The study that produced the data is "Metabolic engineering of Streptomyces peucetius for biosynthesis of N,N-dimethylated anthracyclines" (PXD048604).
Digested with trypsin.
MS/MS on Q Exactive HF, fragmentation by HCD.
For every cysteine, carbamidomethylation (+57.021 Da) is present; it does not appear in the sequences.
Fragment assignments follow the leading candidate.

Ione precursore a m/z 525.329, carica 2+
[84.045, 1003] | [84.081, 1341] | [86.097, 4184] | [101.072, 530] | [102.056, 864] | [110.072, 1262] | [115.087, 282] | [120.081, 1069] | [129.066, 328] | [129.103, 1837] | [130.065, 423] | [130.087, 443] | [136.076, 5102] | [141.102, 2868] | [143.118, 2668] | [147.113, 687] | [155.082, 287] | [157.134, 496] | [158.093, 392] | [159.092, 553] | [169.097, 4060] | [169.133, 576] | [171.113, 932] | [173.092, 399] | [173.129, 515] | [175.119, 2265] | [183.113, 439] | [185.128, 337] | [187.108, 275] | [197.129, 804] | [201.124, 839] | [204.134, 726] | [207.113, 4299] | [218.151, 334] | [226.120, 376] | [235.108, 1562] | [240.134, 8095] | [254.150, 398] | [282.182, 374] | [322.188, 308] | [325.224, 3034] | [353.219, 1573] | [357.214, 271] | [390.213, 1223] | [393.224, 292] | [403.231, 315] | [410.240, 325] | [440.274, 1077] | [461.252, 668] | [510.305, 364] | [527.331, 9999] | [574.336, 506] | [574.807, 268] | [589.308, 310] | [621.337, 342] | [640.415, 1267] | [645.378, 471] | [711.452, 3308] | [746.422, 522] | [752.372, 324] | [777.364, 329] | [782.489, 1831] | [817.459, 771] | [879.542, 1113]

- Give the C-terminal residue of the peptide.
  Arginine (R)

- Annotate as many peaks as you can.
  y1 +R at 175.119; y5 at 527.331; y6 +I at 640.415; y7 +A at 711.452; y8 +A at 782.489; y9 +P at 879.542; y9(2+) at 440.274; b2 +AV at 171.113; b5 +PAA at 410.240; y1-NH3 at 158.093; y5-NH3 at 510.305; a2 at 143.118; PAA internal at 240.134; AIP internal at 282.182; PAAI internal at 353.219; Imm-L/I at 86.097

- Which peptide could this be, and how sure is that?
  AVPAAIPAIAR [0.99]
Probably mixed in: AYATALAWGK [z=2] - y1 at 147.113; y2 at 204.134; b2 at 235.108; y3 at 390.213; y4 at 461.252; y5 at 574.336; y7 at 746.422; y8 at 817.459